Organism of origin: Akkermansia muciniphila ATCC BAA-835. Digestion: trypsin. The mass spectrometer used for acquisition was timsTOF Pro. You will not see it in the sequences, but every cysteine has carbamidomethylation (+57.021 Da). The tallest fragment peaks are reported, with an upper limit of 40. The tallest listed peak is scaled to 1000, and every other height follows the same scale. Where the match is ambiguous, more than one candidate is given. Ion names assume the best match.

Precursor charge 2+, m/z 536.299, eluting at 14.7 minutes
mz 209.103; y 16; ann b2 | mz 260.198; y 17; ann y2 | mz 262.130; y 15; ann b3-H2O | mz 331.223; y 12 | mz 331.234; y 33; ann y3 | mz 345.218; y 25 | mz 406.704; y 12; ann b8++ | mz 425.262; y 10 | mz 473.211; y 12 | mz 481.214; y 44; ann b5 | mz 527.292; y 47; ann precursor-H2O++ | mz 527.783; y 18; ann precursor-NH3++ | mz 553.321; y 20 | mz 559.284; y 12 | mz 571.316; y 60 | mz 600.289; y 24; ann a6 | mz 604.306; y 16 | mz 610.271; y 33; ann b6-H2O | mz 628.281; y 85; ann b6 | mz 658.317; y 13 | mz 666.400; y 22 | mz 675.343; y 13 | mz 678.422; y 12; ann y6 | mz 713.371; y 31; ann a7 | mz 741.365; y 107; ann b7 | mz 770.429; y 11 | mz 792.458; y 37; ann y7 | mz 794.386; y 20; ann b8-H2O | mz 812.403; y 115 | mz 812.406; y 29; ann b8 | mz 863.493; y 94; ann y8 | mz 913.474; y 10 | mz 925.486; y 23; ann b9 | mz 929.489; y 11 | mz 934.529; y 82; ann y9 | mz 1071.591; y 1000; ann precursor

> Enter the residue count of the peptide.
10 residues long.

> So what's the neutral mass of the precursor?
M = (m/z − 1.00728) × 2 = 1070.583 Da.

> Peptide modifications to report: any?
The answer is no.

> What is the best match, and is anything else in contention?
HAANSFLALK (almost certain)

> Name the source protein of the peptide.
UDP-glucose 6-dehydrogenase (Amuc_1435, B2UKY4), residues 208 to 217.

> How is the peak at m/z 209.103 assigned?
The ion observed at m/z 209.103 is b2. It represents the first 2 residues (HA), charge 1+.

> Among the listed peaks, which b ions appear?
b2, b5, b6, b7, b8 and b9.

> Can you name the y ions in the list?
y2, y3, y6, y7, y8 and y9.